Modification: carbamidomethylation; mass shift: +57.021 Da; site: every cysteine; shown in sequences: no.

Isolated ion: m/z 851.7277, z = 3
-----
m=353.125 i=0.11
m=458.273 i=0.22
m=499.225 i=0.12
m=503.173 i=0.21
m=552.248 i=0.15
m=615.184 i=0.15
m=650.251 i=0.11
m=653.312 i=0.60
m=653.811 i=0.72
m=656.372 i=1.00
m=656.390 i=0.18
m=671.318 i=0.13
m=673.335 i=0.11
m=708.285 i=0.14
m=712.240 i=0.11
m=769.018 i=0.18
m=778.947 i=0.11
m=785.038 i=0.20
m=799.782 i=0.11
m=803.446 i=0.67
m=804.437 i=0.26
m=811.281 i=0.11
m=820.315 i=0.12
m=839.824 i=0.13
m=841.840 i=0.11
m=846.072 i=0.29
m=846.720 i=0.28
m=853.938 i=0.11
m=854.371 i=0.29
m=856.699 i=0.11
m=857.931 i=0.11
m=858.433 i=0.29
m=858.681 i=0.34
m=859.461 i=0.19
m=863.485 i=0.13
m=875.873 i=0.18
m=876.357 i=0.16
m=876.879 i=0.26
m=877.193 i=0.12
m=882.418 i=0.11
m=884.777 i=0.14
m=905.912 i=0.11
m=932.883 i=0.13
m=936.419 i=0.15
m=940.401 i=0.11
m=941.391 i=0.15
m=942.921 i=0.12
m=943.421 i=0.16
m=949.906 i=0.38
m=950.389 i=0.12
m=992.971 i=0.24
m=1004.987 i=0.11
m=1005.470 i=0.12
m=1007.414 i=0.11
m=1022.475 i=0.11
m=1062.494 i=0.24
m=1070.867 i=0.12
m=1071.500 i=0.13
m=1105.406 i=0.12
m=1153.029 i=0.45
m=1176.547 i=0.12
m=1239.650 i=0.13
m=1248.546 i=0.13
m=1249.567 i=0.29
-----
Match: TFYSAVGNHEAAPCNMFPTPSVR, 0.90
PTMs: only the fixed ones
Formula: C112H165N31O34S2
Intensity explained: 42%
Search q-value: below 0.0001
Measured neutral mass: 2552.161 Da
Matched peaks:
656.372  y6
653.811  y11++ isotope
803.446  y7
653.312  y11++
1153.029  y21++
1062.494  y20-H2O++
458.273  y4
503.173  PCNM internal
769.018  y21+++
875.873  b16++
943.421  y17++ isotope
552.248  b5-H2O
1071.500  y20++
1248.546  b12
942.921  y17++
499.225  b4
905.912  y16-NH3++
940.401  b17-H2O++

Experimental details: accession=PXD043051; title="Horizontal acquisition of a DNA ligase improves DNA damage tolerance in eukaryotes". Sample: Adineta vaga. The sample: material: whole animal soluble protein extract. The proteins had been digested by trypsin. MS instrument: timsTOF Pro.